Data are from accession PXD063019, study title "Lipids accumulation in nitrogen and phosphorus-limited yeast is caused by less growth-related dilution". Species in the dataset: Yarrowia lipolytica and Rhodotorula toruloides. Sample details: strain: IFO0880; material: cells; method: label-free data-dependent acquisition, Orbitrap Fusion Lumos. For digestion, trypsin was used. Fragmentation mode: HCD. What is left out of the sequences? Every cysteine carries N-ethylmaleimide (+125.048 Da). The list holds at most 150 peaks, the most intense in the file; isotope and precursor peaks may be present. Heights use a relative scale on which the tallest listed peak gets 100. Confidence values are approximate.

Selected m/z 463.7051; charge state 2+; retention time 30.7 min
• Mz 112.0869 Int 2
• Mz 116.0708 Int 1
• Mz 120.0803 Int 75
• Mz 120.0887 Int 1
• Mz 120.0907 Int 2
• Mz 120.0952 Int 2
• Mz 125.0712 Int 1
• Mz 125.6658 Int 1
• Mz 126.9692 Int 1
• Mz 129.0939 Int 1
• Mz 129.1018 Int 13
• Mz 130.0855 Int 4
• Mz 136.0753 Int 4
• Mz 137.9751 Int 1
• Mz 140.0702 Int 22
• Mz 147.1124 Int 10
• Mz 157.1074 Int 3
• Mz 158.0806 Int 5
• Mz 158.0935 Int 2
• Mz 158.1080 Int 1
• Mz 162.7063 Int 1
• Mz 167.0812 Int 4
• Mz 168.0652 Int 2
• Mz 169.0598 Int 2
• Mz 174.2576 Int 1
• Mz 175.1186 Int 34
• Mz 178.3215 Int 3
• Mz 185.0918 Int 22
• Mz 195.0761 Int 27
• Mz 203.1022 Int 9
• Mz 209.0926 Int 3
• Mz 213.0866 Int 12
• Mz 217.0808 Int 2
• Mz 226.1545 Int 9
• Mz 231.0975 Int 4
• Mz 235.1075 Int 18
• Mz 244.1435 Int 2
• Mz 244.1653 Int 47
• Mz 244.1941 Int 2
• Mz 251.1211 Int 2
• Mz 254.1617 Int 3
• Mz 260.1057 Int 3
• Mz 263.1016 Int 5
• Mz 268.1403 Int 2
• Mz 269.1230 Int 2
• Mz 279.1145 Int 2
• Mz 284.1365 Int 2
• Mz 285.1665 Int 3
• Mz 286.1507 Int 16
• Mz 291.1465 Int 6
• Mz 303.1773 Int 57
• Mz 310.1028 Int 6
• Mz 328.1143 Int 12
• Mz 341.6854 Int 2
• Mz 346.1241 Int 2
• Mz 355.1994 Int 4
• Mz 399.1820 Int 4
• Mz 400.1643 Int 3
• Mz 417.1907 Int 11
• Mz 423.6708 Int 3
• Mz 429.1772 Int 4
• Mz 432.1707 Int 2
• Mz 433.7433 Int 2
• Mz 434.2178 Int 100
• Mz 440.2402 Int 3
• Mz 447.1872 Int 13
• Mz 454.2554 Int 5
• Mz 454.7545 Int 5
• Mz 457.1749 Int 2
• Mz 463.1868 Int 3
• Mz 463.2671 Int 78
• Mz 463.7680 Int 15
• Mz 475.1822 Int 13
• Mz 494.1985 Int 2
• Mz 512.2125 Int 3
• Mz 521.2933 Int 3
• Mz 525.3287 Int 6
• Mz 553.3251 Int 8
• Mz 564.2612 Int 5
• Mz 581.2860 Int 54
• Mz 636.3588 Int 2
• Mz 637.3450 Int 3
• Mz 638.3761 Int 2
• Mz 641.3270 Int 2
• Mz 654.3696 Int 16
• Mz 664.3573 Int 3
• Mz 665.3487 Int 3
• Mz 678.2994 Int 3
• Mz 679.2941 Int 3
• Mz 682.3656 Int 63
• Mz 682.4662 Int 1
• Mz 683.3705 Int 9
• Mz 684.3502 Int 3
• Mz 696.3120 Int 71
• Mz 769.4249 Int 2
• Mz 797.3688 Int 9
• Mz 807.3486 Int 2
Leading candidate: ETDFMQR
Match confidence: 0.99
Modifications: none; Formula: C38H59N11O14S; Theoretical neutral mass: 925.3964 Da; Explained intensity: 51%; Bond coverage: 6 of 6; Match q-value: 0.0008; Precursor neutral mass: 925.396 Da
Peaks accounted for: y1+ +R (175.1186), y2+ +Q (303.1773), y3+ +M (434.2178), y4+ +F (581.2860), y4++ (291.1465), y5+ +D (696.3120), y6++ +T (399.1820), b2+ +ET (231.0975), b3+ +D (346.1241), y1-H2O+ (157.1074), y1-NH3+ (158.0935), y2-H2O+ (285.1665), y2-NH3+ (286.1507), y3-NH3+ (417.1907), y4-NH3+ (564.2612), y5-H2O+ (678.2994), b2-H2O+ (213.0866), b3-H2O+ (328.1143), b4-H2O+ (475.1822), a2+ (203.1022), internal TD (217.0808), internal DF-CO (235.1075), internal FM-CO (251.1211), internal MQ (260.1057), internal DF (263.1016), internal FM (279.1145), R-NH3 immonium (112.0869), F immonium (120.0803)